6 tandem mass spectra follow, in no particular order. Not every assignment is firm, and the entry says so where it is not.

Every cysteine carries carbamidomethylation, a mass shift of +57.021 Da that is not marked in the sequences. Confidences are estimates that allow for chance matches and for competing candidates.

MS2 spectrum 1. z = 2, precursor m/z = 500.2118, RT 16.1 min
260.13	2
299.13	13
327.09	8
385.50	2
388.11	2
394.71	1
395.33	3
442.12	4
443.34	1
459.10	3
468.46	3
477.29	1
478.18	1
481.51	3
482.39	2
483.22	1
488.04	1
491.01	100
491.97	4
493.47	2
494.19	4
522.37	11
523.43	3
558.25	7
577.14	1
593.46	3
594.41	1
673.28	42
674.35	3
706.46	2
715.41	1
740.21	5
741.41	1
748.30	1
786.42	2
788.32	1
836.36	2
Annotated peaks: 395.33: y(3); 558.25: y(4); 673.28: y(5); 836.36: y(6); 327.09: b(2); 442.12: b(3); 299.13: a(2); 740.21: a(5); 491.01: prec-18^2; 674.35: y(5) 13C
Possible sequences:
1) YYDYYGR - 90%
Formula: C48H58N10O14 | Intensity explained: 76% | Protein match: Reflectin-like protein A1 (D3UA43) | Precursor neutral mass: 998.409 Da

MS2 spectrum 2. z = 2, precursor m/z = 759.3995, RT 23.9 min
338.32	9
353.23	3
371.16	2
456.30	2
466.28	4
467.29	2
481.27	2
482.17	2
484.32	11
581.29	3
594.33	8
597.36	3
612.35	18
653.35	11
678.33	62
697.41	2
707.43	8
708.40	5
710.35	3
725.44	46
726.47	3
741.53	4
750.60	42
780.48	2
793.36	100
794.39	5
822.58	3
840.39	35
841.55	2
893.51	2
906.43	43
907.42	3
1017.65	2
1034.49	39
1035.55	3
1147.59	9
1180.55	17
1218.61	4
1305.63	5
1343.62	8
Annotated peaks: 338.32: y(2); 581.29: y(4); 678.33: y(5); 793.36: y(6); 906.43: y(7); 1034.49: y(8); 1147.59: y(9); 1218.61: y(10); 1305.63: y(11); 653.35: y(11)^2; 371.16: b(4); 484.32: b(5); 612.35: b(6); 725.44: b(7); 840.39: b(8); 1180.55: b(11); 1343.62: b(12); 353.23: b(4)-18; 466.28: b(5)-18; 594.33: b(6)-18; 707.43: b(7)-18; 822.58: b(8)-18; 456.30: a(5); 697.41: a(7); 750.60: prec-18^2; 726.47: b(7) 13C; 794.39: y(6) 13C; 841.55: b(8) 13C; 907.42: y(7) 13C; 1035.55: y(8) 13C
Possible sequences:
1) VLSALQLDPNEYR - 99%
Formula: C67H108N18O22 | Intensity explained: 95% | Precursor neutral mass: 1516.784 Da

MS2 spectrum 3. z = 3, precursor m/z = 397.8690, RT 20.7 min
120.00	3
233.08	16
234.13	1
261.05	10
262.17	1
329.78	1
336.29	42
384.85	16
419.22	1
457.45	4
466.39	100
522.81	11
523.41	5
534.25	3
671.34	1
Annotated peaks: 419.22: y(3); 534.25: y(4); 671.34: y(5); 336.29: y(5)^2; 384.85: y(6)^2; 466.39: y(7)^2; 522.81: y(8)^2; 457.45: y(7)-18^2; 233.08: a(2); 261.05: b(2) or b(4)^2
Possible sequences:
1) FLYPHDMLR - 99%
Formula: C56H82N14O13S | Intensity explained: 94% | Protein match: Reflectin-like protein B1 (D3UA45) | Precursor neutral mass: 1190.585 Da

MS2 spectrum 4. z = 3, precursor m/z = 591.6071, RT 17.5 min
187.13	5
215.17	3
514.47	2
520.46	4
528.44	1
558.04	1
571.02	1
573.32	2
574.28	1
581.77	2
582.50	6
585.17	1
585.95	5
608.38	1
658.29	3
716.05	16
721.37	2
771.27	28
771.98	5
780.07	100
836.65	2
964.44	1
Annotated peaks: 658.29: y(11)^2; 716.05: y(12)^2; 780.07: y(13)^2; 520.46: y(13)^3; 215.17: b(2); 187.13: a(2)
Possible sequences:
1) TLQDEMAQQDEHLSK - 90%
Formula: C72H117N21O29S | Intensity explained: 67% | Precursor neutral mass: 1771.799 Da

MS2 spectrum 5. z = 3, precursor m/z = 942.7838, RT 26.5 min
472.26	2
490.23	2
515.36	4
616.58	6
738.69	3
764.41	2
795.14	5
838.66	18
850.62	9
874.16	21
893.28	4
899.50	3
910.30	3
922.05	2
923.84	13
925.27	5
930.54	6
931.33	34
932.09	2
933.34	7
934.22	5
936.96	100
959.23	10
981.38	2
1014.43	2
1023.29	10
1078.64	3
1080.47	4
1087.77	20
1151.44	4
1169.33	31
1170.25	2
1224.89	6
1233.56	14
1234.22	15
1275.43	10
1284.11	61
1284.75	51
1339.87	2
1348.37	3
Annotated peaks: 515.36: y(9)^2; 616.58: y(11)^2; 738.69: y(13)^2; 795.14: y(14)^2; 838.66: y(15)^2; 874.16: y(16)^2; 923.84: y(17)^2; 959.23: y(18)^2; 1023.29: y(19)^2; 1087.77: y(20)^2; 1169.33: y(21)^2; 1233.56: y(22)^2; 1284.11: y(23)^2; 1348.37: y(24)^2; 490.23: b(4); 910.30: b(7); 981.38: b(8); 1080.47: b(9); 1151.44: b(10); 1078.64: y(20)-18^2; 850.62: y(23)-18^3; 1275.43: y(23)-18^2 or y(23)-17^2; 936.96: prec-18^3
Possible sequences:
1) MQTEYEQAVASLEDSDASVLELNRK - 99%
Formula: C118H192N32O46S | Intensity explained: 70% | Protein match: Non-muscle myosin II heavy chain (Q8SWQ7) | Precursor neutral mass: 2825.330 Da

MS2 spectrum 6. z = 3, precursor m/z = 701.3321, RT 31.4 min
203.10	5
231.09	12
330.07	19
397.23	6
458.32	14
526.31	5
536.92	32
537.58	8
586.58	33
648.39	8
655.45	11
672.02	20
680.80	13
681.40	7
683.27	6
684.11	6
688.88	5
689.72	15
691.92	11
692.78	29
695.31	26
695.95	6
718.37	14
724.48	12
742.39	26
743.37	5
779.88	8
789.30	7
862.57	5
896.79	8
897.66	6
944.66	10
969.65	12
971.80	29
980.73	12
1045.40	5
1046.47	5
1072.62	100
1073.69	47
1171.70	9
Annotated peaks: no assignments
Possible sequences: unidentified
Precursor neutral mass: 2100.974 Da

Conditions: The material is from Doryteuthis pealeii. The study asks which proteins underlie pigmentary and structural coloration in squid chromatophore organs. Chromatophores were hand-sorted by color (yellow, red, brown), and their proteins were separated by SDS-PAGE, digested in gel and identified by LC-MS/MS against a chromatophore transcriptome. Granule, pigment and de-pigmented granule samples were also analysed. Chromatophore cells lysed in sample buffer and separated by SDS-PAGE; lanes cut into bands, reduced, alkylated and digested in gel with trypsin. Nano-LC on a PepMap C18 column, LTQ Orbitrap XL, data-dependent CID MS/MS in the ion trap. Digestion enzyme: trypsin. These are CID spectra. Fragment masses are of low resolution, good to about 0.5 m/z.